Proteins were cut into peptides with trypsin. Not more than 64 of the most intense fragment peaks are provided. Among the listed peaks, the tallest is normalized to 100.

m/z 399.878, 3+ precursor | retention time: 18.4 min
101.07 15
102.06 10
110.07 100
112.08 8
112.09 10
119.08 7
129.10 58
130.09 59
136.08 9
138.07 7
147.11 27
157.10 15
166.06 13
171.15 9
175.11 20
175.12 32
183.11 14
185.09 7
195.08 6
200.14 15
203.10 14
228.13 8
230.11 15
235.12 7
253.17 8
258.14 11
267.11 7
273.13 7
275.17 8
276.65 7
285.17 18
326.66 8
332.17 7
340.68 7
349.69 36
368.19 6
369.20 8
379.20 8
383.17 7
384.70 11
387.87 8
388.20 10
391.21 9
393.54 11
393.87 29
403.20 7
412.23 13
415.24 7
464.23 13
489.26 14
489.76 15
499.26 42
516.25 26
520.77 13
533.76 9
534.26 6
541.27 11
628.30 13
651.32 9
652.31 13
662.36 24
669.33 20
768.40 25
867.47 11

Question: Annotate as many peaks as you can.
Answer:
mz,ion
147.11,y1 +K
275.17,y2 +Q
412.23,y3 +H
541.27,y4 +E
669.33,y5 +Q
768.40,y6 +V
384.70,y6^2
867.47,y7 +V
203.10,b2 +TT
129.10,y1-18
130.09,y1-17
258.14,y2-17
651.32,y5-18
652.31,y5-17
326.66,y5-17^2
489.26,y8-18^2
489.76,y8-17^2
185.09,b2-18
175.11,a2
393.87,prec-18^3
200.14,internal QV-28
228.13,internal QV
230.11,internal TQ
267.11,internal EH
101.07,immonium Q
102.06,immonium E
110.07,immonium H

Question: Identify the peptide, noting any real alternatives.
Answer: TTQVVQEHQK
Confidence: very strong

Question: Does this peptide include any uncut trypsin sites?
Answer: Count: 0.

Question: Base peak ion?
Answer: m/z 110.07 = immonium H; the immonium ion of histidine.

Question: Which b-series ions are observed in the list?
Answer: b2.

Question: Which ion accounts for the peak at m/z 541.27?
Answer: For m/z 541.27, the assignment is y4: the last 4 residues (EHQK), charge 1+.